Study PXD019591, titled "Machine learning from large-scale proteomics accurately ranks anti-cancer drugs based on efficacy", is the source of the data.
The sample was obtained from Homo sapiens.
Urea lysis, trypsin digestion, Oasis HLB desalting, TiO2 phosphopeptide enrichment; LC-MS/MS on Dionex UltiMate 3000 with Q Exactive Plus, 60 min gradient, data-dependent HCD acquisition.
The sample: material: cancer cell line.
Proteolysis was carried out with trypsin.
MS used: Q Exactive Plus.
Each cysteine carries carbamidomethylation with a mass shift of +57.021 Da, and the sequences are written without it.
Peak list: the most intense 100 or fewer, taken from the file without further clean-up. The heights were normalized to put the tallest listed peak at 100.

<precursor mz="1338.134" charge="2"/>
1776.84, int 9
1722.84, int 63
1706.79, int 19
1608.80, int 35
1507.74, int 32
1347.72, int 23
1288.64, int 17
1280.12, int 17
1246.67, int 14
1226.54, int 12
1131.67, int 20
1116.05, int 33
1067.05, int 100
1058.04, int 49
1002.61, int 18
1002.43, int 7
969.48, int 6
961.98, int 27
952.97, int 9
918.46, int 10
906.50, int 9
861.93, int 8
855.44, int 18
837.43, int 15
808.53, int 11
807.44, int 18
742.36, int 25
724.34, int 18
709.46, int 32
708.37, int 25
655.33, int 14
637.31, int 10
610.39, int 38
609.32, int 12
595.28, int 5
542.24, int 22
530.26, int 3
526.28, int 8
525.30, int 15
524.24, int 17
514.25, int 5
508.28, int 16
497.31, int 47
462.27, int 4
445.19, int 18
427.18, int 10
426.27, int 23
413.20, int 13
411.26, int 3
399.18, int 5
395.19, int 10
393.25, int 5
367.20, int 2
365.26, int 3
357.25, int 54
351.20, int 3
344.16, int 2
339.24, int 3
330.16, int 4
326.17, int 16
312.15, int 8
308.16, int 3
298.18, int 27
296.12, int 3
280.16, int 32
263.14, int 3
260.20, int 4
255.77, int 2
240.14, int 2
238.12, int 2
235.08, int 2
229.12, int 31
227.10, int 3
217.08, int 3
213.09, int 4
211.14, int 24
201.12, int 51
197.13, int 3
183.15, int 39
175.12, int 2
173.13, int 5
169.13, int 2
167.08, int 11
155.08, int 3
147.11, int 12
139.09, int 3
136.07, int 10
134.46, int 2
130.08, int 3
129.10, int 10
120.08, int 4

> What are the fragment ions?
- 129.10: y1-H2O
- 130.08: y1-NH3
- 147.11: y1
- 183.15: int PL-CO
- 201.12: a2
- 211.14: int PL
- 213.09: int DP
- 217.08: int TD
- 229.12: b2
- 260.20: y2
- 280.16: int PLS-H2O
- 298.18: int PLS
- 312.15: b3-H2O
- 326.17: int DPL
- 330.16: b3
- 339.24: y3-H2O
- 357.25: y3
- 413.20: int DPLS
- 426.27: y4-H3PO4
- 427.18: b4-H2O
- 445.19: b4
- 497.31: y5-H3PO4
- 514.25: a5
- 524.24: y4
- 525.30: int PLSLN
- 542.24: b5
- 595.28: y5
- 610.39: y6-H3PO4
- 637.31: b6-H2O
- 655.33: b6
- 708.37: y6
- 709.46: y7-H3PO4
- 724.34: b7-H2O
- 742.36: b7
- 807.44: y7
- 808.53: y8-H3PO4
- 837.43: b8-H2O
- 855.44: b8
- 861.93: y16-H3PO4++
- 906.50: y8
- 918.46: y17-H3PO4++
- 961.98: y18-H3PO4++
- 969.48: b9
- 1002.61: y10-H3PO4
- 1067.05: y20-H3PO4++
- 1116.05: y20++
- 1246.67: y12-H3PO4
- 1347.72: y13-H3PO4
- 1507.74: y14-H3PO4
- 1608.80: y15-H3PO4
- 1706.79: y15
- 1722.84: y16-H3PO4

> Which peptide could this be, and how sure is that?
DITDPLSLNTCTDEGHVVLAS[+79.9663]PLK, probability 0.99

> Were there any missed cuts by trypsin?
Missed cleavages: none.

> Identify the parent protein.
7SK snRNA methylphosphate capping enzyme (MEPCE, Q7L2J0), residues 234 to 257.